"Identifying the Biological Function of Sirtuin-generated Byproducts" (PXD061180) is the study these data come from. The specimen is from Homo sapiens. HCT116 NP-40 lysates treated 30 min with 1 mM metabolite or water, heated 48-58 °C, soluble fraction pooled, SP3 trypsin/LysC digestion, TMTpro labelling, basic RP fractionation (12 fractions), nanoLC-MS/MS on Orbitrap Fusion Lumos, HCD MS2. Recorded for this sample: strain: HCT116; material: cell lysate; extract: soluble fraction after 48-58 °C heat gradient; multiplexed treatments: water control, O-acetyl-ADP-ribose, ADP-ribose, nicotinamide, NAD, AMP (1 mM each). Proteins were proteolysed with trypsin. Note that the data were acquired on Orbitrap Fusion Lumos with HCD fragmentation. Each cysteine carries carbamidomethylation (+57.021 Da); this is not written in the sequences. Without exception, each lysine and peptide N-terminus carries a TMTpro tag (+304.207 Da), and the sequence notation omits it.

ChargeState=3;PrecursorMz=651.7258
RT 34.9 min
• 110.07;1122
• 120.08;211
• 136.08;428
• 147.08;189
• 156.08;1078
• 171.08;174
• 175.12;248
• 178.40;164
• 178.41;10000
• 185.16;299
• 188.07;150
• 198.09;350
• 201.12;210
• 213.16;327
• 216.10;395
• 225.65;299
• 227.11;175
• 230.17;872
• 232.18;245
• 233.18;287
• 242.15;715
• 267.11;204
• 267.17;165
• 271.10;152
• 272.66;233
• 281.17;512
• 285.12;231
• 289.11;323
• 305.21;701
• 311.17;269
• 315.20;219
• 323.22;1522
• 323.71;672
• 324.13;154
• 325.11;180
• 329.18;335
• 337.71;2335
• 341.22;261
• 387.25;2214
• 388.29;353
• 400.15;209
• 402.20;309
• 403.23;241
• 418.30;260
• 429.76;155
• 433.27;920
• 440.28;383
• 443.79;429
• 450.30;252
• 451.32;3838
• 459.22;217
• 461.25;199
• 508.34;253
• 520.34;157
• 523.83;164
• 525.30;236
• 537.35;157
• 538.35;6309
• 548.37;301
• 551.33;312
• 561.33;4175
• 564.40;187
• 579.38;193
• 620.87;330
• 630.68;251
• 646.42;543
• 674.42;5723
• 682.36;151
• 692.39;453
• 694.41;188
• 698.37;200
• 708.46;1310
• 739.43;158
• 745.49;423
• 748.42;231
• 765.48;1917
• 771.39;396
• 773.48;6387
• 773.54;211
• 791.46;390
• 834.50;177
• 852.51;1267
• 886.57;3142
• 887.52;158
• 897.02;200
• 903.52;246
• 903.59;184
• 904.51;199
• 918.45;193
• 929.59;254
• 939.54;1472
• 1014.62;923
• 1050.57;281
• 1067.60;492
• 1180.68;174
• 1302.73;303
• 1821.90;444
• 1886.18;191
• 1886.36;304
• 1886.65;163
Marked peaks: y1 451.32 | y2 538.35 | y4 708.46 | y5 765.48 | y6 852.51 | y7 939.54 | y8 1067.60 | y9 1180.68 | b1 433.27 | b2 561.33 | b3 674.42 | b4 773.48 | b5 886.57 | b6 1014.62 | b10 1302.73 | y2-18 520.34 | y6-18 834.50 | y8-17 1050.57 | y8-18^2 525.30 | a3 646.42 | a4 745.49 | int(IV-28) 185.16 | int(QS-18) 198.09 | int(LS) 201.12 | int(IV) 213.16 | int(QS) 216.10 | int(QI) 242.15 | int(SSGG) 289.11 | int(IQS-18) 311.17 | int(IQS) 329.18 | int(QIV) 341.22 | whole tag 305.21
Match: QQIVIQSSGGLSK, confident
Mass error: +0.2 ppm; Bond coverage: 12 of 12; Species: Homo sapiens; Neutral mass: 1952.156 Da; Cleavage: one end was not made by the enzyme; Residues the ladder does not order: none